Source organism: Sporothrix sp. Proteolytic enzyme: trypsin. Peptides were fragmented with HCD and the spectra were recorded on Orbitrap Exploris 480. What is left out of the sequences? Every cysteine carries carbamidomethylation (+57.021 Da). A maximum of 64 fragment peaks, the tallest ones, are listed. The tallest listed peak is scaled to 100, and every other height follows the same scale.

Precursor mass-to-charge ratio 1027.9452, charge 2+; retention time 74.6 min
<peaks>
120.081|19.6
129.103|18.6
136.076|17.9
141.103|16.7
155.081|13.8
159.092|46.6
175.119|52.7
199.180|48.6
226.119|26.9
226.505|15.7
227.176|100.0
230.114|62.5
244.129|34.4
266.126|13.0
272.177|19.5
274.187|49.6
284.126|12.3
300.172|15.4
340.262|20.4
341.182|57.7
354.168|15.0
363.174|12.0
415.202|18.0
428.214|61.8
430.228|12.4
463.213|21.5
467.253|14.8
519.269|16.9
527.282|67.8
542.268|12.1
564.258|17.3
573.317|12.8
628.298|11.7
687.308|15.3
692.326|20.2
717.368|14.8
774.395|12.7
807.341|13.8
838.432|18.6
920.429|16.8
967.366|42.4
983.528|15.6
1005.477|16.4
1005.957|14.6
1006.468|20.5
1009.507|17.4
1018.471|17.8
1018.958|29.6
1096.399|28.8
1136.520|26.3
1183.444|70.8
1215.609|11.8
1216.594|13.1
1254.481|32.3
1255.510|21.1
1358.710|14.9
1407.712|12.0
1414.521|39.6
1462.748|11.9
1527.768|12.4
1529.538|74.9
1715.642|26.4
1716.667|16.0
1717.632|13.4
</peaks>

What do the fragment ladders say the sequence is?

Given a precursor m/z of 1027.9452 and a charge of 2+, the neutral mass equals 2053.876 Da.

In the y series, reading runs from the C-terminus and begins at water plus a proton (19.018):
y1 175.119: +156.101 = R
y3 463.213: +288.094 = maybe C(+57.02) + Q; order not shown
y4 564.258: +101.045 = T
y5 692.326: +128.068 = Q
y6 807.341: +115.015 = D
y7 967.366: +160.025 = C(+57.02)
y8 1096.399: +129.033 = E
y9 1183.444: +87.045 = S
y10 1254.481: +71.037 = A
y11 1414.521: +160.040 = C(+57.02)
y12 1529.538: +115.017 = D
Between the last y ion and the whole peptide (MH+): 525.35 = an open gap

b ions in order from the N-terminus, measured from a proton (1.007):
b2 227.176: +226.169 = a gap consistent with L/I + L/I
b3 340.262: +113.086 = L/I

Between the cleavages of b 340.262 and y 1529.538, by the precursor mass: 186.09 = W

These steps get as far as [226.169 Da]LWDCASECDQT[288.094 Da]R, leaving the gaps open. L is written for L/I.

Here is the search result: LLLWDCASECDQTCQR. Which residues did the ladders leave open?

226.169 Da is LL, whose residues add up to 226.168.
288.094 Da is C(+57.02)Q, whose residues add up to 288.089.
Its calculated mass is 2053.866 Da, and the precursor gives 2053.876.

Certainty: secure, 99%
Labelled peaks:
175.119	y(1)
463.213	y(3)
564.258	y(4)
692.326	y(5)
807.341	y(6)
967.366	y(7)
1096.399	y(8)
1183.444	y(9)
1254.481	y(10)
1414.521	y(11)
1529.538	y(12)
1715.642	y(13)
227.176	b(2)
340.262	b(3)
199.180	a(2)
159.092	imm W